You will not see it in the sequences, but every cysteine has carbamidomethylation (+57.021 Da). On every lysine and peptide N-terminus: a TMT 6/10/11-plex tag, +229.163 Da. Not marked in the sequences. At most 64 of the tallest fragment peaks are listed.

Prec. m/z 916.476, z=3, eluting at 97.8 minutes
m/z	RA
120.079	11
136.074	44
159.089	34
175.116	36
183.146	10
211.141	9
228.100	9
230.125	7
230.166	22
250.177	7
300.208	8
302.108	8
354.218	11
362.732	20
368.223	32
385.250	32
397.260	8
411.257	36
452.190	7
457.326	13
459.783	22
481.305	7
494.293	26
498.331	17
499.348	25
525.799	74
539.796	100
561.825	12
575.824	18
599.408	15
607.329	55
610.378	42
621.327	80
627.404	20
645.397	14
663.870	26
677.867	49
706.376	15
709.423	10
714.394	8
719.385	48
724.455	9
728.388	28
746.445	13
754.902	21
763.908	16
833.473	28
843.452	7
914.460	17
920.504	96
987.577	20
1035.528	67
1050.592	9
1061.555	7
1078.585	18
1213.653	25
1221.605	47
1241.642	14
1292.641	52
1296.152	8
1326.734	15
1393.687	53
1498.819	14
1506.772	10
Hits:
1. LRQPPPCYLTAWDSSTFLPLR	firm
Modified residues: only the fixed ones | Elemental formula: C124[13C]4H196N31[15N]O33S | Calculated monoisotopic mass: 2746.4468 Da | Share of listed intensity explained: 78% | Backbone bonds with an ion: 18 of 20 | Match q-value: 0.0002 | From protein: Guanine nucleotide-exchange factor SEC12 (Preb, Q9WUQ2) | Protein positions: 274-294 | Taxon: Mus musculus | Precursor neutral mass: 2746.406 Da
Fragment assignments:
539.80,b(7)^2+
920.50,y(8)
621.33,b(8)^2+
1035.53,y(9)
1393.69,y(12)
1292.64,y(11)
677.87,b(9)^2+
719.39,b(10)-H2O^2+
1221.61,y(10)
136.07,imm(Y)
610.38,b(3)-NH3
411.26,b(5)^2+
175.12,y(1)
159.09,imm(W)
368.22,y(3)-NH3
385.25,y(3)
833.47,y(7)
728.39,b(10)^2+
1213.65,a(8)
499.35,b(2)
459.78,b(6)^2+
230.17,tag ion
754.90,b(11)-H2O^2+
362.73,b(4)^2+
627.40,b(3)
1078.59,b(7)
914.46,b(13)^2+
498.33,y(4)
763.91,b(11)^2+
599.41,a(3)
645.40,y(5)
1241.64,b(8)
746.45,y(6)
354.22,b(4)-NH3^2+
120.08,imm(F)
1506.77,y(13)
183.15,int. LP-CO
211.14,int. LP
1050.59,a(7)
724.46,b(4)
302.11,int. WD
1061.56,b(7)-NH3
481.31,y(4)-NH3
250.18,b(2)^2+
452.19,int. PPPC

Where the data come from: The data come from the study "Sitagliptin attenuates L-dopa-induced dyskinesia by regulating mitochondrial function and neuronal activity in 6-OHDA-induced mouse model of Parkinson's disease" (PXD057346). This sample is of Mus musculus origin. The digestion used trypsin. Recorded with HCD fragmentation (instrument: Orbitrap Exploris 240).